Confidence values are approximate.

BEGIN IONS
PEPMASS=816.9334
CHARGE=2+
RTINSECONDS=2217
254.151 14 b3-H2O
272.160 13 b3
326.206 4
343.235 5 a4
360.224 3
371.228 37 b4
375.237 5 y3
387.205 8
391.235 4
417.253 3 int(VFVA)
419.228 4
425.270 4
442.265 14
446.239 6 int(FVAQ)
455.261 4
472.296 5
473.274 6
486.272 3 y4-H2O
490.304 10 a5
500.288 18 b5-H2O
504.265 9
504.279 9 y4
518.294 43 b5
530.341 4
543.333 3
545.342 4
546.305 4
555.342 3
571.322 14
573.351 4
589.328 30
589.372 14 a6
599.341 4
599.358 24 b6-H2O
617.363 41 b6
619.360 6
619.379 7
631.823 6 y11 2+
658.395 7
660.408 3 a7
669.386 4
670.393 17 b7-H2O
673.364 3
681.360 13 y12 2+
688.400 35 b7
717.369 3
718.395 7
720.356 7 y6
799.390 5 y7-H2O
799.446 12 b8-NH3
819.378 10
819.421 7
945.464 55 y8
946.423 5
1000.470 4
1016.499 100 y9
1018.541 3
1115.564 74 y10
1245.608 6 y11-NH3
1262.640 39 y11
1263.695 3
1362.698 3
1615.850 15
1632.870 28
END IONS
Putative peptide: GTLVFVAQPSEETVR
Posterior probability: 99%
Lower-ranked matches: nothing close
Modifications: none; Molecular formula: C72H117N19O24; Calculated mass: 1631.8519 Da; Precursor error: +0.2 ppm; Explained intensity: 71%; Protein: N-acyl-L-amino acid amidohydrolase (CCNA_02900, A0A0H3CBR1); Protein positions: 162-176; Protein's organism: Caulobacter vibrioides; Observed mass: 1631.852 Da; Residues whose order the peaks leave open: G1-L3, Q8-P9, S10-E11, T13-R15

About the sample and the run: Species of origin: Caulobacter vibrioides NA1000. Conditions of this sample: strain: NA1000; medium: PYE. Proteins were proteolysed with trypsin. Run on timsTOF Pro.